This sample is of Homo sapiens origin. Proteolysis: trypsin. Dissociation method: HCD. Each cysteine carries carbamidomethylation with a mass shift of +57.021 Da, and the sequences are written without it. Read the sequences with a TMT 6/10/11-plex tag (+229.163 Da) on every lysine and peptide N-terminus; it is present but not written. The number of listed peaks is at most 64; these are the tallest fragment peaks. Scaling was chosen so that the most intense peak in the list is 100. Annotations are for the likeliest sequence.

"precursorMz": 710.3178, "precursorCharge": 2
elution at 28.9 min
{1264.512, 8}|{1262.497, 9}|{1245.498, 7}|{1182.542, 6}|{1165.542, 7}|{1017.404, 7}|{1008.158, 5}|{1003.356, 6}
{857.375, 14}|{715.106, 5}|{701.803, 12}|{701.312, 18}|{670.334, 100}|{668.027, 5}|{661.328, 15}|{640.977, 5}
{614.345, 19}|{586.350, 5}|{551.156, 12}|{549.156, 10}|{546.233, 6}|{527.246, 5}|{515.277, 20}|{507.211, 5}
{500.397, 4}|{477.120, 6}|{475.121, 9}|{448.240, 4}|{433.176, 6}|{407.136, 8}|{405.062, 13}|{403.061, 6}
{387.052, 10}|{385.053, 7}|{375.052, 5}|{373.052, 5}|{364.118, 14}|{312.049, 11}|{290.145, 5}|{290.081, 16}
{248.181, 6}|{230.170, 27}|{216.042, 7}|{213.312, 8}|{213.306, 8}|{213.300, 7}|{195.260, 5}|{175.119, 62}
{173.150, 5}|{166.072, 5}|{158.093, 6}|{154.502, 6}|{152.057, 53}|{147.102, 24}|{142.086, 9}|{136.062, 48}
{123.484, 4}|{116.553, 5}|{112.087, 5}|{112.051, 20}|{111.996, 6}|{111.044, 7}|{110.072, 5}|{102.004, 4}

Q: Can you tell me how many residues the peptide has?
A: 9 amino acid residues.

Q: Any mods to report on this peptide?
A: Yes. Present: phosphorylation on Y5.

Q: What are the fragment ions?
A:
* 112.087 = Imm-R-NH3
* 158.093 = y1-NH3
* 175.119 = y1
* 216.042 = Imm-Y(ph)
* 230.170 = whole tag
* 290.145 = y2
* 515.277 = b3
* 546.233 = y4-NH3
* 586.350 = a4
* 614.345 = b4
* 661.328 = parent-H3PO4++
* 701.312 = parent-H2O++
* 701.803 = parent-NH3++
* 857.375 = b5
* 1017.404 = b6

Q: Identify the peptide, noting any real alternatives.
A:
#1 GNNVY[Phospho]CLDR (secure, 99%)

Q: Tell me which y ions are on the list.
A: y1 and y2.

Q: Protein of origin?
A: Coatomer subunit alpha (COPA, P53621), residues 575 to 583.